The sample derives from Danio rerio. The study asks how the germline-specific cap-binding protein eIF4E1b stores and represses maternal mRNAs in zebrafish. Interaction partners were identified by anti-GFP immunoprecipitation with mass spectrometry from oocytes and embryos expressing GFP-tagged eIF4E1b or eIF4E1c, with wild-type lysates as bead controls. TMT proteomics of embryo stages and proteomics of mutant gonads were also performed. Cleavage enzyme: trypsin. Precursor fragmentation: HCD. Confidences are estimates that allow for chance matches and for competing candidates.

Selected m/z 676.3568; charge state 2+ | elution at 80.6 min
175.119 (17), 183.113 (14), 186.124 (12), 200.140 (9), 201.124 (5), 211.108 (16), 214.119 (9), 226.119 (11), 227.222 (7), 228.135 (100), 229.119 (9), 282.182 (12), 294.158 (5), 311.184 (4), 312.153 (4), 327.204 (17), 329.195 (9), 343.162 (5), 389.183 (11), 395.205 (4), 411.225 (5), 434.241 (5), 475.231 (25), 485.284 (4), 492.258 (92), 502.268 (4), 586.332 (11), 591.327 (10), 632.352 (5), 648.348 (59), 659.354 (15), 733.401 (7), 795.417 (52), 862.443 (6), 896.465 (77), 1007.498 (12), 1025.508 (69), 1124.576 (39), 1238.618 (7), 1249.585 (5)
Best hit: LNVETFGVPGRY [0.99]
Formula: C62H94N16O18
Calculated monoisotopic mass: 1350.6932 Da
Error: +4.3 ppm
Explained intensity: 80%
Bonds covered: 9 of 11
Protein: Zgc:55673 protein (lsm14b, A8E580)
Residues: 338-349
Species: Danio rerio
Observed mass: 1350.699 Da
Residues the ladder does not order: G10-Y12
Ion assignments: 395.205 is y3; 492.258 is y4; 591.327 is y5; 648.348 is y6; 795.417 is y7; 896.465 is y8; 1025.508 is y9; 1124.576 is y10; 1238.618 is y11; 228.135 is b2; 327.204 is b3; 475.231 is y4-17; 1007.498 is y9-18; 211.108 is b2-17; 200.140 is a2; 186.124 is NV-28 internal; 201.124 is VE-28 internal; 214.119 is NV internal; 229.119 is VE internal; 311.184 is PGR internal; 343.162 is NVE internal